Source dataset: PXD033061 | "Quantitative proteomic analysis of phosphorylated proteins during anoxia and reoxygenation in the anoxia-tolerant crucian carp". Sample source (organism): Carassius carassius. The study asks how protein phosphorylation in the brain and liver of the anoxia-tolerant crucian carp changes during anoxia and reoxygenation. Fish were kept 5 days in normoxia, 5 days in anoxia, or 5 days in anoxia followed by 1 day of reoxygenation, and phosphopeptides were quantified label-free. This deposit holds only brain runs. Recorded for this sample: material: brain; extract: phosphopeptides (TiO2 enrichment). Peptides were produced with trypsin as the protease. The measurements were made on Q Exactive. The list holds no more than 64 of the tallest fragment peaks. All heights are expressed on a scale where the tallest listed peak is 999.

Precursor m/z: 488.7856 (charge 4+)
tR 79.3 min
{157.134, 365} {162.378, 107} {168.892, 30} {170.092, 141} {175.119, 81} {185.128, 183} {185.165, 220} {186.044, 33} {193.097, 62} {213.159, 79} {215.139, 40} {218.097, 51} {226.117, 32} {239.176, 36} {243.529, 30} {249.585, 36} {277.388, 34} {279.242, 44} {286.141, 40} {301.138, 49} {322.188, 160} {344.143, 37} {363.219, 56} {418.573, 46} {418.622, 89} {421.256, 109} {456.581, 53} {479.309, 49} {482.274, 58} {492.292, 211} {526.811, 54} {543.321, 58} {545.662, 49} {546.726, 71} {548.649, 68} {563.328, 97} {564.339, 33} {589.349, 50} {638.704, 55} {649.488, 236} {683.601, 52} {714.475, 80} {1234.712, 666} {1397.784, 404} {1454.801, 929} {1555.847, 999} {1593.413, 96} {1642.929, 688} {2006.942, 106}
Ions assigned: {"a2": 157.134, "b2": 185.128, "internal-LV-CO": 185.165, "internal-LV": 213.159, "internal-LT": 215.139, "y8^2": 479.309, "y10^2": 589.349, "y6": 714.475, "y11": 1234.712, "y12": 1397.784, "y13": 1454.801, "y14": 1555.847}
Leading candidate: ALVLTGYGGYDKVKLQVK (fairly high, 90%)
Mods: none
Chemical formula: C91H150N22O25
Explained intensity: 55%
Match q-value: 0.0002
Residues whose order the peaks leave open: A1-L2, V3-L4, G9-Y10, D11-K12, V13-K18
Probable second peptide in the scan: NMMAAC[Carbamidomethyl]DPRHGRYLTVAAVFR (5+), giving y1 175.119, y2 322.188, y3 421.256, y4 492.292, y5 563.328, y14 1642.929